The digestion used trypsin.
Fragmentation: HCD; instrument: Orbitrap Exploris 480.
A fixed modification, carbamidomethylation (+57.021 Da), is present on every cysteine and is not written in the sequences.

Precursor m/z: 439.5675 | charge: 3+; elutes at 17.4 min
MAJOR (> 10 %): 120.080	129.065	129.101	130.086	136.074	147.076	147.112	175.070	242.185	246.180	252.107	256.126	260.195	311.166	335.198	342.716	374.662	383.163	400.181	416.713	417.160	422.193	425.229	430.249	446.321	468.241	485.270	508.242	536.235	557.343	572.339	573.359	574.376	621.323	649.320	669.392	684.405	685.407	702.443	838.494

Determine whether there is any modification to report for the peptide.
Yes. Present: oxidation on M9.

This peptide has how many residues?
11 amino acid residues.

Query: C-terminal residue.
Residue: lysine (K).

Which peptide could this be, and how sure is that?
IKENPNIDM[Oxidation]VK
How sure: 99%
Other contenders: none in contention

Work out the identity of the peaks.
147.112 (y1), 246.180 (y2), 508.242 (y4), 621.323 (y5), 311.166 (y5++), 416.713 (y7++), 242.185 (b2), 485.270 (b4), 129.101 (y1-H2O), 130.086 (y1-NH3), 468.241 (b4-NH3)